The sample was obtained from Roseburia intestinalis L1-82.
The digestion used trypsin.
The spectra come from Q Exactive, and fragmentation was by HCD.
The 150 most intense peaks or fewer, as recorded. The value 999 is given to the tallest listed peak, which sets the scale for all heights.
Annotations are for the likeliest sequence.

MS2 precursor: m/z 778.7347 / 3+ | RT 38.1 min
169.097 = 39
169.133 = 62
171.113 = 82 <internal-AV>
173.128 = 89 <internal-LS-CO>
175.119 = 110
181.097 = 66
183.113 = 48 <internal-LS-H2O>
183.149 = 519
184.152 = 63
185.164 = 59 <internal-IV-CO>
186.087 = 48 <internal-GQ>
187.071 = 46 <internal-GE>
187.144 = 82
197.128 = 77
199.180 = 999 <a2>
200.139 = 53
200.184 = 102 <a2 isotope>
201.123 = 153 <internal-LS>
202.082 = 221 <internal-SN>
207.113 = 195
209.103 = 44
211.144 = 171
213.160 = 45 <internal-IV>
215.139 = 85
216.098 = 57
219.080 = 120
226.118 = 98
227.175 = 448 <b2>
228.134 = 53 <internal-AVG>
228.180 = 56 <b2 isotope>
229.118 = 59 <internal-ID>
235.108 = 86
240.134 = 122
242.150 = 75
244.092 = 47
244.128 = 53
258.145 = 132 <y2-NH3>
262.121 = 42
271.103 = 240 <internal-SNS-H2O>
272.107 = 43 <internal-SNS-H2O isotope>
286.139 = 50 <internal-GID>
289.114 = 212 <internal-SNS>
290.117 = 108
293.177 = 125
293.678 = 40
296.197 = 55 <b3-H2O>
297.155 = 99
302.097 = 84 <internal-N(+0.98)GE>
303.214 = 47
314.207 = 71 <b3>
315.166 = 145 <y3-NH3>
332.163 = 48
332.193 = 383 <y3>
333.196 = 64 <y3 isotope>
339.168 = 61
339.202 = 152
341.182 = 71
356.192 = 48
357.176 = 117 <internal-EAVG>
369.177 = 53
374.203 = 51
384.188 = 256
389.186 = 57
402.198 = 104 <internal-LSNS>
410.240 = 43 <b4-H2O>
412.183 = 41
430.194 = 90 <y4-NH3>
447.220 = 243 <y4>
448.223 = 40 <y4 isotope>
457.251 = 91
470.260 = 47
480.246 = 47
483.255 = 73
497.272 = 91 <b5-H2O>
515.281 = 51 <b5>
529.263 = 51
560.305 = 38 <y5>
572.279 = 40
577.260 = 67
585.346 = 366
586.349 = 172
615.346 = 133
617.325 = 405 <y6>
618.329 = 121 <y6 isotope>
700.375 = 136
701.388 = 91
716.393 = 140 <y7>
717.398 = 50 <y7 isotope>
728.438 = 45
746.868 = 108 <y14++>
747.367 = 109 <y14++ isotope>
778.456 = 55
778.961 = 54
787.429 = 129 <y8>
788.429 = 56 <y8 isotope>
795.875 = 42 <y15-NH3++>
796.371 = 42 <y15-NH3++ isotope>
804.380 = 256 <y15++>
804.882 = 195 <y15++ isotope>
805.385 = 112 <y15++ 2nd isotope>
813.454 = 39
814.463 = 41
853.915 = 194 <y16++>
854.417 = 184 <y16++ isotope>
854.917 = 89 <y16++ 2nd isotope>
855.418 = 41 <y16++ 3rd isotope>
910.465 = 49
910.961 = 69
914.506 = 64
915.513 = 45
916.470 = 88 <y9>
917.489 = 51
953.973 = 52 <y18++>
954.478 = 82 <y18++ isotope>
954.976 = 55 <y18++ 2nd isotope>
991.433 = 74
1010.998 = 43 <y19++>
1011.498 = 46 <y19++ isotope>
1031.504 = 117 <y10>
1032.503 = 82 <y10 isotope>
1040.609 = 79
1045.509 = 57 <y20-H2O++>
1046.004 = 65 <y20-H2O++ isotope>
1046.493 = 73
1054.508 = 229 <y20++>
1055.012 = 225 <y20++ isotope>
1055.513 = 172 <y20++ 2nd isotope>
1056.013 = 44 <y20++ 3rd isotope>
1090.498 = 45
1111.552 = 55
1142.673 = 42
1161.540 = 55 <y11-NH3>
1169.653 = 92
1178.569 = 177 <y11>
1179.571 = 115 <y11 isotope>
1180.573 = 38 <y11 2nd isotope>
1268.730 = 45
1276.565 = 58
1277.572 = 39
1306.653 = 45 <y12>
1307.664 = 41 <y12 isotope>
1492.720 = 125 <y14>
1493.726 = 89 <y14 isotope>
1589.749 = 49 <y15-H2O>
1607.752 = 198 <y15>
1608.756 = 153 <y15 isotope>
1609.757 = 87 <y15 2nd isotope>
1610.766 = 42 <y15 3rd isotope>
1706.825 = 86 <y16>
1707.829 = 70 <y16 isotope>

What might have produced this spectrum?
ILSNSIVN(+0.98)GEKFDEAVGIDGQK (prob. 99%)